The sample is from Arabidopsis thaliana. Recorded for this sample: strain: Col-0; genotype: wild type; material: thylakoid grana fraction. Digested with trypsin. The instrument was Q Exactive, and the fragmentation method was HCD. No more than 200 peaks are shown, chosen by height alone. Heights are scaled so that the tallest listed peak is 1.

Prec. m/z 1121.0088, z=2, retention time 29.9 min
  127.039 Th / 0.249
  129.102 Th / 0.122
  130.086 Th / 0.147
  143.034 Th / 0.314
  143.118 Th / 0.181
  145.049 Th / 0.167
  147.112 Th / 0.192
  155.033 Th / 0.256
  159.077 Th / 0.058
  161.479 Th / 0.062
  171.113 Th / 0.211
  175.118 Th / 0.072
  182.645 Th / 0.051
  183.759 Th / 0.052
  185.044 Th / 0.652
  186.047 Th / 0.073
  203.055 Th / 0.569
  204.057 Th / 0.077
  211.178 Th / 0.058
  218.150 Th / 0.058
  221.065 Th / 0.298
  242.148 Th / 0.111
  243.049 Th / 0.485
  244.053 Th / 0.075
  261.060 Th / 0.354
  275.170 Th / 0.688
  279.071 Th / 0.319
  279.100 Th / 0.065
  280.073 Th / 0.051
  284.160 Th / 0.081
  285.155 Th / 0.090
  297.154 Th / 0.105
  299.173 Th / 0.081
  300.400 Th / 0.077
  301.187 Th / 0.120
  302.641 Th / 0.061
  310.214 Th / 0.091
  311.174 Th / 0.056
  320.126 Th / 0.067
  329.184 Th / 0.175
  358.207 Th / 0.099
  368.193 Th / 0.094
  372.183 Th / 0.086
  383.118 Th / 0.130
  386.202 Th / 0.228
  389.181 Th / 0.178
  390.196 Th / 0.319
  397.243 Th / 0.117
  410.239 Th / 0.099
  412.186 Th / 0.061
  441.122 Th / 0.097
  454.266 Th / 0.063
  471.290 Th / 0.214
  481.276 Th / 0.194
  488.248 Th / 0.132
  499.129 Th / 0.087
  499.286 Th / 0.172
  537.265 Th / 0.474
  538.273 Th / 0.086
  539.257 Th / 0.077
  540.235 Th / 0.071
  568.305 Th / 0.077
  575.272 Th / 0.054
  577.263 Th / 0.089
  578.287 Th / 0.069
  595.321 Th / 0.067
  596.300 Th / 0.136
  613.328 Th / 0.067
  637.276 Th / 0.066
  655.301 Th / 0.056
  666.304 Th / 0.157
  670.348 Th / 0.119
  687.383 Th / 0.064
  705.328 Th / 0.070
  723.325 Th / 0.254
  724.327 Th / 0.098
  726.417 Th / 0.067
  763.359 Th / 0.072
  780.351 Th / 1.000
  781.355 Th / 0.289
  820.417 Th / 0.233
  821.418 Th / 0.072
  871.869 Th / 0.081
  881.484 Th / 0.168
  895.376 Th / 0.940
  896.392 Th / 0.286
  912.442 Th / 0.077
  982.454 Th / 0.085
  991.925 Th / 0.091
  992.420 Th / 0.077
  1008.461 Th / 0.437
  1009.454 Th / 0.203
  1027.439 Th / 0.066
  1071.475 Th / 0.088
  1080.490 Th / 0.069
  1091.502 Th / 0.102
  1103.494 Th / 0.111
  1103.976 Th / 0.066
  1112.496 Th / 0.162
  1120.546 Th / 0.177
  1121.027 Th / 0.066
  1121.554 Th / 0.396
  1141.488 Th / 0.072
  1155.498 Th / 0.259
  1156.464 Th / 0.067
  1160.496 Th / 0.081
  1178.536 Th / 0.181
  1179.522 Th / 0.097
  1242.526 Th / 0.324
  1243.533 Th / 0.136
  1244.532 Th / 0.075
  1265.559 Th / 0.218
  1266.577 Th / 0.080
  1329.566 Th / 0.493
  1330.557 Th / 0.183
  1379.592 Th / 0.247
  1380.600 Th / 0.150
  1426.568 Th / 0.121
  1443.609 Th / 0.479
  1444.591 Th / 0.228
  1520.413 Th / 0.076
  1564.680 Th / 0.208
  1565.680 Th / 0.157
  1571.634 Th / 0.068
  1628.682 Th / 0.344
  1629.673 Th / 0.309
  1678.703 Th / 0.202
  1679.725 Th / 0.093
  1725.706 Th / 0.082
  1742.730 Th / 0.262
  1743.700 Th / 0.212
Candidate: GLASGLNGQNSSM(+15.99)IDGGEFDGAK
Assignment confidence: 0.99
Other contenders: none
Modified residues: oxidation on M13; Theoretical neutral mass: 2240.0015 Da; Matched intensity: 54%; Precursor neutral mass: 2240.003 Da; Residues whose order the peaks leave open: G1-L2
Peak identities:
* 780.351 = y8
* 895.376 = y9
* 275.170 = y3
* 1329.566 = y13
* 1443.609 = y14
* 537.265 = y5
* 1008.461 = y10
* 1628.682 = y16
* 1242.526 = y12
* 390.196 = y4
* 1629.673 = y16 isotope
* 781.355 = y8 isotope
* 1742.730 = y17
* 1155.498 = y11
* 723.325 = y7
* 386.202 = b5
* 1265.559 = y13-CH4SO
* 471.290 = a6
* 171.113 = b2
* 1564.680 = y16-CH4SO
* 481.276 = b6-H2O
* 147.112 = y1
* 143.118 = a2
* 1178.536 = y12-CH4SO
* 329.184 = b4
* 499.286 = b6
* 1112.496 = precursor-NH3++
* 1565.680 = y16-CH4SO isotope
* 666.304 = y6
* 130.086 = y1-NH3
* 1243.533 = y12 isotope
* 596.300 = b7-NH3
* 129.102 = y1-H2O
* 1426.568 = y14-NH3
* 301.187 = a4
* 670.348 = b8
* 242.148 = b3
* 1091.502 = y11-CH4SO
* 358.207 = a5
* 724.327 = y7 isotope
* 368.193 = b5-H2O
* 991.925 = y20-NH3++
* 285.155 = GLN internal
* 372.183 = y4-H2O
* 538.273 = y5 isotope
* 982.454 = b11-NH3
* 1725.706 = y17-NH3
* 871.869 = y17++
* 912.442 = b10
* 992.420 = y20-NH3++ isotope
* 1244.532 = y12 2nd isotope
* 705.328 = y7-H2O
* 613.328 = b7
* 595.321 = b7-H2O
* 1027.439 = y21-NH3++
* 159.077 = AS internal
* 218.150 = y2
* 311.174 = b4-H2O